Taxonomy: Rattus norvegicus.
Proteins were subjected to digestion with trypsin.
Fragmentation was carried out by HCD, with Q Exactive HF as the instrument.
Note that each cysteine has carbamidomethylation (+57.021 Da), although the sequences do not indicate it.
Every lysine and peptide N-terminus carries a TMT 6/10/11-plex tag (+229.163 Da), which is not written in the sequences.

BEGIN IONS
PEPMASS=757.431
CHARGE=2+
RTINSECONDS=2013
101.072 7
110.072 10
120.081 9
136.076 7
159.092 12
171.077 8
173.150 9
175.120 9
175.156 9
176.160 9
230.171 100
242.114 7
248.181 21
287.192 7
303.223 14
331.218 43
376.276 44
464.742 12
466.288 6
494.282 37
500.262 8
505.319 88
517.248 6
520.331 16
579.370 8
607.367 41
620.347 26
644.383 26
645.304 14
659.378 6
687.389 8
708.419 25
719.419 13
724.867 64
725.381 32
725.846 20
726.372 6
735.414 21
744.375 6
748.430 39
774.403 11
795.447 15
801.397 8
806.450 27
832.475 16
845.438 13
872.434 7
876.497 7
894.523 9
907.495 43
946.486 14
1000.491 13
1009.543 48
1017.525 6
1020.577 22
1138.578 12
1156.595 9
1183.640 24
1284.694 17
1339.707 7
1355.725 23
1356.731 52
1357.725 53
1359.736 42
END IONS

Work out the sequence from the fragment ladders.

With m/z 757.431 and charge 2+, the precursor has a neutral mass of 1512.847 Da.

The y-ion series, read from the C-terminus, with a start of 19.018 (water plus a proton):
y1 376.276: +357.258 = K(+229.16)
y2 505.319: +129.043 = E
y3 620.347: +115.028 = D
y4 719.419: +99.072 = V
y5 806.450: +87.031 = S
y6 907.495: +101.045 = T
y7 1020.577: +113.082 = L/I
y8 1183.640: +163.063 = Y
From the final y ion to the full peptide (MH+): 330.21 = T with the terminal +229.16

b ladder, read from the N-terminal end, beginning with a proton (1.007):
b1 331.218: +330.211 = T with the terminal +229.16
b2 494.282: +163.064 = Y
b3 607.367: +113.085 = L/I
b4 708.419: +101.052 = T
b5 795.447: +87.028 = S
b6 894.523: +99.076 = V
b7 1009.543: +115.020 = D
b8 1138.578: +129.035 = E
From the last b ion to the whole peptide (MH+, less water): 357.27 = K(+229.16)

The peptide that matches is TYLTSVDEK, with a calculated mass of 1512.844 Da. These steps cannot tell L from I.

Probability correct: 99%
Peak identities:
ion	m/z
Imm-Y	136.076
tag ion	230.171
a1	303.223
b1	331.218
y1	376.276
a2	466.288
b2	494.282
y2	505.319
a3	579.370
b3	607.367
y3	620.347
b4	708.419
y4	719.419
prec-H2O(2+)	748.430
b5	795.447
y5	806.450
b6-H2O	876.497
b6	894.523
y6	907.495
b7	1009.543
y7	1020.577
b8	1138.578
y8	1183.640